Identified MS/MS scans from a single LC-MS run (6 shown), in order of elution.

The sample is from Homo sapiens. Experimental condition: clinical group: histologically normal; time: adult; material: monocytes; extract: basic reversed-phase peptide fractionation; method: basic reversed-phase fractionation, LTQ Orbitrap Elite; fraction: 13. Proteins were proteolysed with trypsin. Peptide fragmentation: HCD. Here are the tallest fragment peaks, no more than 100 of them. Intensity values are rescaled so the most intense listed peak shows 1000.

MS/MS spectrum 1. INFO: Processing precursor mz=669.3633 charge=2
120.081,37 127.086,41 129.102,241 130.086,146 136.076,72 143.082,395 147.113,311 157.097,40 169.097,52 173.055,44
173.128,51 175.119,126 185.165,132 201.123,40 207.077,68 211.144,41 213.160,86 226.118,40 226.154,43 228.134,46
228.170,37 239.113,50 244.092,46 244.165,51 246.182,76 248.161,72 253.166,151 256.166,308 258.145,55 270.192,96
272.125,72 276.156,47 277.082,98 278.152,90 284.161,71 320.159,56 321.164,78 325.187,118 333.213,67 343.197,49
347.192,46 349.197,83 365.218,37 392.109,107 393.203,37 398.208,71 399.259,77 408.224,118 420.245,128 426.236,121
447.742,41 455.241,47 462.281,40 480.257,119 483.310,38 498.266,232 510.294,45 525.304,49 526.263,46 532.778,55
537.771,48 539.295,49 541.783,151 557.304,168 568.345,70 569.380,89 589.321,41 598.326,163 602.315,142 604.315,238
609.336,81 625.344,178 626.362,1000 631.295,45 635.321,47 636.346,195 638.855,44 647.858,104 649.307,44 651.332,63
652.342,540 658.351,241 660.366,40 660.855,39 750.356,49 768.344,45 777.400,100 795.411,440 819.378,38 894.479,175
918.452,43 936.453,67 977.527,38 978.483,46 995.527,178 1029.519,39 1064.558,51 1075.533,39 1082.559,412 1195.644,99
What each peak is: y1+ +K (147.113); y2+ +V (246.182); y3+ +S (333.213); y4+ +S (420.245); y5+ +H (557.304); y6+ +T (658.351); y7+ +H (795.411); y7++ (398.208); y8+ +V (894.479); y8++ (447.742); y9+ +T (995.527); y9++ (498.266); y10+ +S (1082.559); y10++ (541.783); y11+ +L (1195.644); y11++ (598.326); b1+ +(+43.01)-V (143.082); b2+ +L (256.166); b3+ +S (343.197); y1-H2O+ (129.102); y1-NH3+ (130.086); y5-H2O+ (539.295); y6-NH3++ (321.164); y7-H2O+ (777.400); y10-H2O+ (1064.558); y10-H2O++ (532.778); y11-H2O++ (589.321); b3-H2O+ (325.187); b4-H2O+ (426.236); b5-H2O+ (525.304); b10-H2O++ (537.771); a2+ (228.170); parent-NH3++ (660.855); internal LS-CO (173.128); internal LS (201.123); internal HT (239.113)
Top candidate: (+43.01)-VLSTVHTHSSVK, probability 0.99
Elemental formula: C57H96N18O19
Precursor error: +1.6 ppm
Protein: Aminoacyl tRNA synthase complex-interacting multifunctional protein 2 (AIMP2, Q13155)
Taxon: Homo sapiens

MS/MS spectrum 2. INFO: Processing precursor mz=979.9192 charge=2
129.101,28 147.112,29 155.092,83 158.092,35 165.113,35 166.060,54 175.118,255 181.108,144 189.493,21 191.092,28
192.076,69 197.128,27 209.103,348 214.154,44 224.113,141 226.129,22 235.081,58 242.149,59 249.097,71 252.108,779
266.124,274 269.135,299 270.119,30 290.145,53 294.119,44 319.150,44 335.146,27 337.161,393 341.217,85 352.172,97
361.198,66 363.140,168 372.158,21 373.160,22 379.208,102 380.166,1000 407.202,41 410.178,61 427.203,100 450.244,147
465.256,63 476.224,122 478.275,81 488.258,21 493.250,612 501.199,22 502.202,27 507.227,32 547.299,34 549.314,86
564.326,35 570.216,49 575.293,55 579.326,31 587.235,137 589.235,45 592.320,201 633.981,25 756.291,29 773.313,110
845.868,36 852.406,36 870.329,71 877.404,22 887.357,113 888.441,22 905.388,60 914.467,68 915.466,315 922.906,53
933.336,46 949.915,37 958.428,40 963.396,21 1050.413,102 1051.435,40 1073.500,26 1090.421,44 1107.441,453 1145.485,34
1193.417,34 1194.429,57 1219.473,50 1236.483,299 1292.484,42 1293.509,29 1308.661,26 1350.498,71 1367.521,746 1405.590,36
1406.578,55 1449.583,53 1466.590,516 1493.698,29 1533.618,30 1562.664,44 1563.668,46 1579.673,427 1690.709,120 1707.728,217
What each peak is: y1+ +R (175.118); y2+ +D (290.145); y3+ +H (427.203); y4+ +C(+57.02) (587.235); y5+ +W (773.313); y6+ +N (887.357); y7+ +Y (1050.413); y8+ +G (1107.441); y9+ +E (1236.483); y10+ +M (1367.521); y11+ +V (1466.590); y12+ +L (1579.673); y13+ +Q (1707.728); y14++ +H (922.906); b2+ +(+43.01)-AH (252.108); b3+ +Q (380.166); b4+ +L (493.250); b5+ +V (592.320); b7+ +ME (852.406); y1-NH3+ (158.092); y3-NH3+ (410.178); y5-NH3+ (756.291); y6-NH3+ (870.329); y8-NH3+ (1090.421); y10-NH3+ (1350.498); y13-NH3+ (1690.709); b3-NH3+ (363.140); b4-NH3+ (476.224); b5-NH3+ (575.293); a2+ (224.113); a3+ (352.172); a4+ (465.256); a5+ (564.326); internal QL-CO (214.154); internal QL (242.149); internal HQ (266.124); internal QLV (341.217); internal HQL (379.208); internal HQLV (478.275)
Top candidate: (+43.01)-AHQLVMEGYNWC(+57.02)HDR, probability 0.99
Elemental formula: C83H119N27O25S2
Precursor error: -3.7 ppm

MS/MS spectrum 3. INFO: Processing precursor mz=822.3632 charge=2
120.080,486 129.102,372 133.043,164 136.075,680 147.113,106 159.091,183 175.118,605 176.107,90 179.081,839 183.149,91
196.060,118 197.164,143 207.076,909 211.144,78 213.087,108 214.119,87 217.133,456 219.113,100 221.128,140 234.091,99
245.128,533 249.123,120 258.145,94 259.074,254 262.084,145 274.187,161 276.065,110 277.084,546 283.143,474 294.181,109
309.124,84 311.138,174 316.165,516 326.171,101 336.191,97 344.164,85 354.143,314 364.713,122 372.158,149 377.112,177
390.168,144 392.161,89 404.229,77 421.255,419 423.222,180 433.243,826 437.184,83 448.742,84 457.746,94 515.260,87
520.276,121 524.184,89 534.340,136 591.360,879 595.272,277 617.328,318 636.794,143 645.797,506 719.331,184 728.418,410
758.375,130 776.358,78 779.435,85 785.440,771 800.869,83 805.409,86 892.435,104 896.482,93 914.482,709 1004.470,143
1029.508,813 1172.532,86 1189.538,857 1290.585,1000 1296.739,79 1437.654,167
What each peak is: y1+ +R (175.118); y2+ +V (274.187); y3+ +F (421.255); y4+ +I (534.340); y5+ +G (591.360); y6+ +H (728.418); y6++ (364.713); y7+ +G (785.440); y8+ +E (914.482); y8++ (457.746); y9+ +D (1029.508); y9++ (515.260); y10+ +C(+57.02) (1189.538); y10++ (595.272); y11+ +T (1290.585); y11++ (645.797); y12+ +F (1437.654); y12++ (719.331); b1+ +(+43.01)-Y (207.076); b2+ +F (354.143); y3-NH3+ (404.229); y8-H2O++ (448.742); y11-H2O++ (636.794); b3-H2O+ (437.184); a1+ (179.081); internal FT-CO (221.128); internal TC(+57.02)-CO (234.091); internal FT (249.123); internal TC(+57.02) (262.084); internal C(+57.02)D (276.065); internal TC(+57.02)D (377.112); imm F (120.080); imm C(cam) (133.043); imm Y (136.075)
Top candidate: (+43.01)-YFTC(+57.02)DEGHGIFVR, probability 0.99
Elemental formula: C73H102N20O22S
Precursor error: -4.9 ppm
Protein: Dynactin subunit 1 (DCTN1, Q14203)
Taxon: Homo sapiens

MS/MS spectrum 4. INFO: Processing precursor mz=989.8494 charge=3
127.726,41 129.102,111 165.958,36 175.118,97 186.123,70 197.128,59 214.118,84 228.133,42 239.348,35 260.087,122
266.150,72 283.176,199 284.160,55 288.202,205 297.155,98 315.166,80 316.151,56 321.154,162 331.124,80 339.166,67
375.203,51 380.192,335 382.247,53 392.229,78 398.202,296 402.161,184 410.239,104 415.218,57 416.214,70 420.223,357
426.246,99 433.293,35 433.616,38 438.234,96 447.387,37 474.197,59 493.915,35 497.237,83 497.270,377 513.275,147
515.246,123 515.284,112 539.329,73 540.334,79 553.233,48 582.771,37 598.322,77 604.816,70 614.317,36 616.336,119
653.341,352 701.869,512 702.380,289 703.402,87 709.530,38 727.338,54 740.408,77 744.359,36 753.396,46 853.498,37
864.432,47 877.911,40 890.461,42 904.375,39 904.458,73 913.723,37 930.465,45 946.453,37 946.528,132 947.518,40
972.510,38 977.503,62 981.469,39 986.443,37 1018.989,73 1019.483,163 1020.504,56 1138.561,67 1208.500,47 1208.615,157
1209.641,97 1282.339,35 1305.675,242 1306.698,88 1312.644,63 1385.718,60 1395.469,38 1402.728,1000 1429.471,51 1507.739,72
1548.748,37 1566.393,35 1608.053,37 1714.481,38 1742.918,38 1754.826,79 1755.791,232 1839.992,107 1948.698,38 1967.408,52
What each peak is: y1+ +R (175.118); y4+ +PGP (426.246); y5+ +S (513.275); y7+ +QV (740.408); y8+ +L (853.498); y11+ +PEE (1208.615); y11++ (604.816); y12+ +P (1305.675); y12++ (653.341); y13+ +P (1402.728); y13++ (701.869); y17+ (1742.918); b2+ +(+43.01)-AV (214.118); b3+ +T (315.166); b4+ +T (416.214); b5+ +V (515.284); b6+ +T (616.336); y13-NH3+ (1385.718); b3-H2O+ (297.155); b4-H2O+ (398.202); b5-H2O+ (497.270); b6-H2O+ (598.322); a2+ (186.123); internal PV (197.128); internal QV (228.133); internal PSV-H2O (266.150); internal PSV (284.160); internal PGPS (339.166); internal PGPSV (438.234)
Top candidate: (+43.01)-AVTTVTQSTPVPGPSVPPPEELQVSPGPR, probability 0.99
Elemental formula: C130H211N35O44
Precursor error: -2.9 ppm
Protein: Host cell factor 1 (HCFC1, P51610)
Taxon: Homo sapiens

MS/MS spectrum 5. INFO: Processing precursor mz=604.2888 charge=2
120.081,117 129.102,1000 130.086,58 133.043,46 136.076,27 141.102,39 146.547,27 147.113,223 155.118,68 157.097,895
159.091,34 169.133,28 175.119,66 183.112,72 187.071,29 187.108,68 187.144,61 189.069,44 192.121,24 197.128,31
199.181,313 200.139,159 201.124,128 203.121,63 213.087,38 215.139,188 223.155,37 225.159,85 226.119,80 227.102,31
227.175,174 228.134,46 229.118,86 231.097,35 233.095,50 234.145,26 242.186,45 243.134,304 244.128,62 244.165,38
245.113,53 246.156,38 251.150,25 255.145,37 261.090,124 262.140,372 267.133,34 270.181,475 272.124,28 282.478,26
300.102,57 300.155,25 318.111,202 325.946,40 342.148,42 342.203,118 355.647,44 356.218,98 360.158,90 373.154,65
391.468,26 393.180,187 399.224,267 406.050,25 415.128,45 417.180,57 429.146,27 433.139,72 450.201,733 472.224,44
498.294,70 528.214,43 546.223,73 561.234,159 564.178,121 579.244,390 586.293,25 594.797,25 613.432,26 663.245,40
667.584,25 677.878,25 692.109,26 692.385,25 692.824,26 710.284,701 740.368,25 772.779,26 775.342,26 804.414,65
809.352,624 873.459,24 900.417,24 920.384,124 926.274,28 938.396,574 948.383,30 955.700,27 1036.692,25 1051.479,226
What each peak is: y1+ +K (147.113); y2+ +D (262.140); y3+ +M (393.180); y4+ +G (450.201); y5+ +E (579.244); y6+ +M (710.284); y6++ (355.647); y7+ +V (809.352); y8+ +E (938.396); y9+ +L (1051.479); b1+ +(+43.01)-L (157.097); b2+ +L (270.181); b3+ +E (399.224); b4+ +V (498.294); y1-NH3+ (130.086); y2-H2O+ (244.128); y2-NH3+ (245.113); y5-H2O+ (561.234); y8-H2O+ (920.384); b6-H2O+ (740.368); a1+ (129.102); a2+ (242.186); internal EG (187.071); internal GM (189.069); internal EV-CO (201.124); internal LE-CO (215.139); internal EV (229.118); internal ME-CO (233.095); internal LE (243.134); internal ME (261.090); internal MEG-H2O (300.102); internal MEG (318.111); internal EVM-H2O (342.148); internal LEV (342.203); internal EVM (360.158); internal VMEG (417.180); internal EGMD (433.139)
Top candidate: (+43.01)-LLEVMEGMDK, probability 0.99
Elemental formula: C50H86N12O18S2
Precursor error: +0.5 ppm
Protein: E3 ubiquitin-protein ligase HECTD3 (HECTD3, Q5T447)
Taxon: Homo sapiens

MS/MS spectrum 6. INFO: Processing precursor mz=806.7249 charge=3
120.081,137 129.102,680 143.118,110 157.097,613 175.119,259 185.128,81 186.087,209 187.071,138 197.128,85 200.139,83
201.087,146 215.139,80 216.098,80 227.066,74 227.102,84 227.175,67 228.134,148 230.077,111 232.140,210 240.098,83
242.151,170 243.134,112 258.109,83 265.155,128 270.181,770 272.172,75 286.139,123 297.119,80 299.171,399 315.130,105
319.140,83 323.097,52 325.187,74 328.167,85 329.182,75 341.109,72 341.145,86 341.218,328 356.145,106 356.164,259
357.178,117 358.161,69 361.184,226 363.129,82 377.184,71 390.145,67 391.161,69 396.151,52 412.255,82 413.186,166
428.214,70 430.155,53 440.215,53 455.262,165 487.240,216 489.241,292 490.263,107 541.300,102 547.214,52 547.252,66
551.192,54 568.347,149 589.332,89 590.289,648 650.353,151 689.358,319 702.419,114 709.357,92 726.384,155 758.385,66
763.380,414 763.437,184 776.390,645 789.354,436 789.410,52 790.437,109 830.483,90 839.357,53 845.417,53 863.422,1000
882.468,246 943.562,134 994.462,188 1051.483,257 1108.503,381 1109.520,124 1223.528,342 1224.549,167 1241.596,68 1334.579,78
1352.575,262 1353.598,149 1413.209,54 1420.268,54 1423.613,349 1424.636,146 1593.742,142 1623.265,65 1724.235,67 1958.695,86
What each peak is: y1+ +R (175.119); y2+ +G (232.140); y3+ +E (361.184); y4+ +Q (489.241); y5+ +T (590.289); y6+ +V (689.358); y7+ +S (776.390); y8+ +S (863.422); y9+ +M (994.462); y10+ +G (1051.483); y11+ +G (1108.503); y12+ +D (1223.528); y13+ +E (1352.575); y14+ +A (1423.613); b1+ +(+43.01)-I (157.097); b2+ +L (270.181); b3+ +A (341.218); b4+ +N (455.262); b5+ +L (568.347); b8+ +EQG (882.468); y7-H2O+ (758.385); y8-H2O+ (845.417); a1+ (129.102); internal LA (185.128); internal AN (186.087); internal EG (187.071); internal NL-CO (200.139); internal AE (201.087); internal LE-CO (215.139); internal NL (228.134); internal DGG (230.077); internal EQ-H2O (240.098); internal GLA (242.151); internal LE (243.134); internal EQ (258.109); internal EQG-H2O (297.119); internal LAN (299.171); internal EQG (315.130); internal VTQ (329.182); internal NLE (357.178); internal LANL (412.255); internal ANLE (428.214)
Top candidate: (+43.01)-ILANLEQGLAEDGGMSSVTQEGR, probability 0.99
Elemental formula: C98H164N30O39S
Precursor error: +1.5 ppm
Protein: Trafficking protein particle complex subunit 12 (TRAPPC12, Q8WVT3)
Taxon: Homo sapiens